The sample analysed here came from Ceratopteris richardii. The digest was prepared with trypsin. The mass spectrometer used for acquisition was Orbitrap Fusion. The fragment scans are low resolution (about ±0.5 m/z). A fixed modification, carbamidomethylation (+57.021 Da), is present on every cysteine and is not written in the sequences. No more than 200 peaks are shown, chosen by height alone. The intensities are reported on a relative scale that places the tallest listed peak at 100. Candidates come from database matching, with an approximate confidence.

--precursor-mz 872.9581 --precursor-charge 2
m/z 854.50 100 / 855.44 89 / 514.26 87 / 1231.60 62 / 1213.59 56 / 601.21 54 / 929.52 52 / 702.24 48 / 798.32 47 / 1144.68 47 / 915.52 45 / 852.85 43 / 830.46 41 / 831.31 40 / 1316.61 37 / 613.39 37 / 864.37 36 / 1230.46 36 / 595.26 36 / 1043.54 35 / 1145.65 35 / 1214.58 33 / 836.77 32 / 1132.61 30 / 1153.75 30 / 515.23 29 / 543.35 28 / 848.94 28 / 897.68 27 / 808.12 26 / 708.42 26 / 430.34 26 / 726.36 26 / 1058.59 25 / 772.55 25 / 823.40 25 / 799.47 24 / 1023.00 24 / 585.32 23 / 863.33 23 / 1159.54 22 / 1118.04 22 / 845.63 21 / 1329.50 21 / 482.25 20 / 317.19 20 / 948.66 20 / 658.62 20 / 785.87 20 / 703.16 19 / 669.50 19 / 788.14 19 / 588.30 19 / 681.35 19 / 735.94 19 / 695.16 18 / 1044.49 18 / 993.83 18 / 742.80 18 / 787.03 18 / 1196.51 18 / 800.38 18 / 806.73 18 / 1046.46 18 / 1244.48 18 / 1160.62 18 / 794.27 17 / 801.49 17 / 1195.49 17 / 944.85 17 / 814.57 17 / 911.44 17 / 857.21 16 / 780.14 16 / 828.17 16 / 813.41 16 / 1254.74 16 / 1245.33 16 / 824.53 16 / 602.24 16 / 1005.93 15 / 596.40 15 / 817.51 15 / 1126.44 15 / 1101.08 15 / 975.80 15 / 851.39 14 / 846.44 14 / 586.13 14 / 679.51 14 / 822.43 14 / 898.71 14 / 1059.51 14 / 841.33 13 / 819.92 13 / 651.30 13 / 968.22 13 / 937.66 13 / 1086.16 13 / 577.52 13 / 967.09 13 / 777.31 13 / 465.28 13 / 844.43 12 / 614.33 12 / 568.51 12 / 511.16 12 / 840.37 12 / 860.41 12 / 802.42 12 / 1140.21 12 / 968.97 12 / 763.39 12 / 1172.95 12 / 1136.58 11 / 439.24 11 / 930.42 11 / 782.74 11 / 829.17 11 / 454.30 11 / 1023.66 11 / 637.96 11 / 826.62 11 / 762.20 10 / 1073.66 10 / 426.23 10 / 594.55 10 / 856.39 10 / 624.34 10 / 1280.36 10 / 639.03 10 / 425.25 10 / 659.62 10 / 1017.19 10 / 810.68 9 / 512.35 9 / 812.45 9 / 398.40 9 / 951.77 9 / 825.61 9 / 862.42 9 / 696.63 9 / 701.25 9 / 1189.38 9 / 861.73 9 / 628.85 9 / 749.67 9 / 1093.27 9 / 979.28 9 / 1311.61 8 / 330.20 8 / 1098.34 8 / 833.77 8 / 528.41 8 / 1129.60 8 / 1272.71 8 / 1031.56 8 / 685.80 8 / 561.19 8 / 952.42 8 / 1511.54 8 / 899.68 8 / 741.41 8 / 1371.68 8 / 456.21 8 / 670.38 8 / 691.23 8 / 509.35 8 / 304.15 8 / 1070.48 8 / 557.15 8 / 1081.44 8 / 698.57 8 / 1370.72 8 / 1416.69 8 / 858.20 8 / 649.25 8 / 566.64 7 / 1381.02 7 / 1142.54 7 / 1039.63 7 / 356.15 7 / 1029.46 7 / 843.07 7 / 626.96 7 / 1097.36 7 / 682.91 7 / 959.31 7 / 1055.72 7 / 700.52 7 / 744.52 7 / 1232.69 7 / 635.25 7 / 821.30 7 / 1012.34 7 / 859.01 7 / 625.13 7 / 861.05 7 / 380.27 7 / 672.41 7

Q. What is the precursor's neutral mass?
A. 1743.902 Da; that is (m/z − 1.00728) times 2.

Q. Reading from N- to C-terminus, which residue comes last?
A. Arginine, written R.

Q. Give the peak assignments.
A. 304.15 y2, 317.19 a4, 514.26 y4, 515.23 b6, 601.21 y5, 602.24 y5 M+1, 702.24 y6, 703.16 y6 M+1, 744.52 y14^2, 812.45 y7-H2O, 813.41 y7-NH3, 830.46 y7, 911.44 y8-H2O, 915.52 b10, 929.52 y8, 930.42 y8 M+1, 1043.54 b11, 1044.49 b11 M+1, 1058.59 y9, 1059.51 y9 M+1, 1142.54 y10-NH3, 1144.68 b12, 1145.65 b12 M+1, 1159.54 y10, 1160.62 y10 M+1, 1213.59 b13-H2O or y11-NH3, 1230.46 y11, 1231.60 b13, 1232.69 b13 M+1

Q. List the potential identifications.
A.
1) ASVSAVATEVQTSPLER: almost certain, 99%

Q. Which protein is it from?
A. Carbonic anhydrase (KP509_08G018100, A0A8T2UEH8), residues 77 to 93 (not unique: other genes encoding it, 2).

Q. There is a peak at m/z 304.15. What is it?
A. The ion y2 gives the peak at m/z 304.15; it corresponds to the last 2 residues (ER), charge 1+.

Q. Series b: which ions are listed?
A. b6, b10, b11, b12 and b13.

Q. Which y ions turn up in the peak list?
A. y2, y4, y5, y6, y7, y8, y9, y10, y11 and y14.